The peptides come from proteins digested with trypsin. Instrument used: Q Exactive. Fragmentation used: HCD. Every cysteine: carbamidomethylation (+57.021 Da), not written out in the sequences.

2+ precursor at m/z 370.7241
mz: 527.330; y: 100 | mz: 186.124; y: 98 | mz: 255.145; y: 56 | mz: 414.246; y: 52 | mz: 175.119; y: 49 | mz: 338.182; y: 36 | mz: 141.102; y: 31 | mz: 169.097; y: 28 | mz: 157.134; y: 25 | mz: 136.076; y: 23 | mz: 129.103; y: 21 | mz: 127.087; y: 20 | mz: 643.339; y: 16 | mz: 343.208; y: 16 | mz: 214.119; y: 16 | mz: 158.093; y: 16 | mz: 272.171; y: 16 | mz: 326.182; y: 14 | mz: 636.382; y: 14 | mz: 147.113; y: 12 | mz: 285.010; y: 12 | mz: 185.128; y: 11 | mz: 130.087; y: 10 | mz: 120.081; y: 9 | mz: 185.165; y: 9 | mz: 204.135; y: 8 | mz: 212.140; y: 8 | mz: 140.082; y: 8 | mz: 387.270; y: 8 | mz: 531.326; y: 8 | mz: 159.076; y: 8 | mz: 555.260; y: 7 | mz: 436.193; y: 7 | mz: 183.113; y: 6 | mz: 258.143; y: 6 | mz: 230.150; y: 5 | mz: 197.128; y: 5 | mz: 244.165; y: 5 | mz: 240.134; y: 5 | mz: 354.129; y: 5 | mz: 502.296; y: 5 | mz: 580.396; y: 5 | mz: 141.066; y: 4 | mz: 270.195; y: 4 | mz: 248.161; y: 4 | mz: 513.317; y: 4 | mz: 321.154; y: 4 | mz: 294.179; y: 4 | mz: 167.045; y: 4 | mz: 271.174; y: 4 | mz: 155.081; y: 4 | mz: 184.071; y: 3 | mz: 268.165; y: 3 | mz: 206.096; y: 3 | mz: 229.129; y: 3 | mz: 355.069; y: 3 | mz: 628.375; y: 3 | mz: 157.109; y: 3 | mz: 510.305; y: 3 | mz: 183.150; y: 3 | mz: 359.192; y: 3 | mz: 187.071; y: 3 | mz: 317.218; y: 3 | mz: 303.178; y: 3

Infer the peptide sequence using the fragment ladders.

Precursor m/z 370.7241, charge 2+, neutral mass 739.434 Da.

The y-ion series, read from the C-terminus, with a start of 19.018 (water plus a proton):
y1 175.119: +156.101 = R
y2 272.171: +97.052 = P
y3 343.208: +71.037 = A
y4 414.246: +71.038 = A
y5 527.330: +113.084 = L/I
MH+ - last y ion: 213.11 = a gap that may be G + R, or N + V (this step gives no order)

The steps fix <213.11>LAAPR, where a mass stands for residues that they leave open. Read L as L or I.

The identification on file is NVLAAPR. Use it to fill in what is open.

213.11 Da is NV, whose residues add up to 213.111.
Calculated mass 739.434 Da; observed 739.434 Da.

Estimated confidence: 0.99
Assignments:
ion	m/z
internal-AP-CO	141.102
y1-H2O	157.109
internal-LA-CO	157.134
y1-NH3	158.093
internal-AP	169.097
y1	175.119
internal-LA	185.128
a2	186.124
b2	214.119
internal-AAP	240.134
y2-NH3	255.145
y2	272.171
y3-NH3	326.182
y3	343.208
y4	414.246
y5-NH3	510.305
y5	527.330